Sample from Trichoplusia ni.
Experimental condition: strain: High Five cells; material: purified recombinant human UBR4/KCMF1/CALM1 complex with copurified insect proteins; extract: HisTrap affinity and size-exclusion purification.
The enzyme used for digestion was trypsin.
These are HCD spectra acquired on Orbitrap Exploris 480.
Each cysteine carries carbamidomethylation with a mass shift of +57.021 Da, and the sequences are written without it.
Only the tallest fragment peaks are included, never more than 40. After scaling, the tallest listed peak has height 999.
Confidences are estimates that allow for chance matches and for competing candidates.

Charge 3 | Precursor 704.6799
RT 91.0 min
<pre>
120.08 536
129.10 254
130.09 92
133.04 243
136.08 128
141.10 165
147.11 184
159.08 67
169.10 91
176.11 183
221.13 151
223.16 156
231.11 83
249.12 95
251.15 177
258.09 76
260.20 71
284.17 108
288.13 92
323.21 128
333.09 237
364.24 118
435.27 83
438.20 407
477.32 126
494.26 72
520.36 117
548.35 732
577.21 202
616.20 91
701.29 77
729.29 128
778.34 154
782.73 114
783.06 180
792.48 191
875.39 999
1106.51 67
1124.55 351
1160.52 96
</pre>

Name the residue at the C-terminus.
Lysine, i.e. K.

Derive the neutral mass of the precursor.
2111.018 Da, where the mass equals 3 times (m/z − 1.00728).

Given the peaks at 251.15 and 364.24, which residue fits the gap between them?
They sit 113.09 apart, and that matches leucine or isoleucine (L/I) (residue mass 113.08).

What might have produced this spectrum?
1) HILLAPFCGDIPCEDNIK [0.99]

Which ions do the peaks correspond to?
{"imm F": 120.08, "y1-H2O": 129.10, "y1-NH3": 130.09, "imm C(cam)": 133.04, "internal AP-CO": 141.10, "y1": 147.11, "internal AP": 169.10, "a2": 223.16, "b2": 251.15, "internal PC": 258.09, "y2": 260.20, "b6^2+": 323.21, "internal CGD": 333.09, "b3": 364.24, "y7^2+": 438.20, "b4": 477.32, "a5": 520.36, "b5": 548.35, "internal PFCGD": 577.21, "internal PCEDN": 616.20, "internal PCEDNI": 729.29, "y6": 778.34, "b7": 792.48, "y7": 875.39, "b10": 1124.55, "y10": 1160.52}

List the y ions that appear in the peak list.
y1, y2, y6, y7 and y10.